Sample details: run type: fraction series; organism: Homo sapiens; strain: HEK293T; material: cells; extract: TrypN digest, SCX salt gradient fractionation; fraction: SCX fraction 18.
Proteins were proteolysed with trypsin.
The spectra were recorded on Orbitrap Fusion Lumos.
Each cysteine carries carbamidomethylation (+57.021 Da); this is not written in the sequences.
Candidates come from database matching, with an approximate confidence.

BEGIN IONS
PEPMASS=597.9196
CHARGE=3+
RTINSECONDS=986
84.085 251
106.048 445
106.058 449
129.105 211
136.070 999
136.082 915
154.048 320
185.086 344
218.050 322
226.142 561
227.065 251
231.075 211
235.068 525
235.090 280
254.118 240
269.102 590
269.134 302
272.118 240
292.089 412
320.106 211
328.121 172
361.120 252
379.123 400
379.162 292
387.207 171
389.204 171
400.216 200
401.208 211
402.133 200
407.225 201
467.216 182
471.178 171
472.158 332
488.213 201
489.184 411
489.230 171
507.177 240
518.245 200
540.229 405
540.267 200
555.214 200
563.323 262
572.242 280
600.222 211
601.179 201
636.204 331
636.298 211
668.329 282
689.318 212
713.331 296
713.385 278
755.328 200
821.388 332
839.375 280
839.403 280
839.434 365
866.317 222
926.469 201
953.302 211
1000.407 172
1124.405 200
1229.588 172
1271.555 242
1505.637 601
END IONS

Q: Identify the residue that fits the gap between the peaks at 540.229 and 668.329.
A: The gap comes to 128.100. The residue that fits is lysine (K), residue mass 128.095.

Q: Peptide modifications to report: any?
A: Modified: yes (oxidation on M2).

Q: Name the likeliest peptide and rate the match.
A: SM[+15.9949]GSQEDDSGNKPSSYS
Assignment confidence: very high, 99%

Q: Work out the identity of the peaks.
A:
y1: 106.048
b2: 235.068
y2: 269.102
PSS internal: 272.118
b3: 292.089
b4-H2O: 361.120
b4: 379.123
KPSS internal: 400.216
b5-H2O: 489.184
b5: 507.177
y5: 540.229
b6: 636.204
y6: 668.329
y8-H2O: 821.388
y8: 839.403
b8: 866.317
b9: 953.302
b11: 1124.405
b15-H2O: 1505.637

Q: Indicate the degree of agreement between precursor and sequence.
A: The deviation from the calculated m/z of 597.9040 is +26.1 ppm.

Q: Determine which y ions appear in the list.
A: y1, y2, y5, y6 and y8.

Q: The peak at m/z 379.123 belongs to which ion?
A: Identity of m/z 379.123: b4 - the first 4 residues (SMGS), charge 1+.